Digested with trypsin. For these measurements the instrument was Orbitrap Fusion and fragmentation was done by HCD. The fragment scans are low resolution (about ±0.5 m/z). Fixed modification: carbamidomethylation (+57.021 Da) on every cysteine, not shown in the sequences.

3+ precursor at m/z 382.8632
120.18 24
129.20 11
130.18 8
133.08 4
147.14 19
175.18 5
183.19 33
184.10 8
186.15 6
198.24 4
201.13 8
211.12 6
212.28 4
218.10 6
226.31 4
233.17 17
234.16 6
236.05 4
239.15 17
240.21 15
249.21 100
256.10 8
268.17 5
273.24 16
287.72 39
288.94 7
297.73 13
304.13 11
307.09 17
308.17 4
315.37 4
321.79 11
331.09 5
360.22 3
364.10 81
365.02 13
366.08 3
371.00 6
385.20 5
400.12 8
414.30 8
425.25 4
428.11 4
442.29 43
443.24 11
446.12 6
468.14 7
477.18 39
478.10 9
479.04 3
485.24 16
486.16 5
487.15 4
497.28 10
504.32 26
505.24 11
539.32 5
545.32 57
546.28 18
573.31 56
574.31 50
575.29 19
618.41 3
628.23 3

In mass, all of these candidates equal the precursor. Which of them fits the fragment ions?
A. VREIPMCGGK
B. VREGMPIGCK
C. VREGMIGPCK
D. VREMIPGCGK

Pick B, VREGMPIGCK. Matched b and y ions by option: 9 for A, 12 for B, 9 for C and 7 for D.

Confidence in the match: confident, 99%
Peak annotations:
147.14 → y1
239.15 → b2-NH3 or y4²⁺
256.10 → b2
287.72 → y5²⁺
307.09 → y2
364.10 → y3
365.02 → y3+i
385.20 → b3
425.25 → b4-NH3
442.29 → b4
443.24 → b4+i
477.18 → y4
478.10 → y4+i
573.31 → b5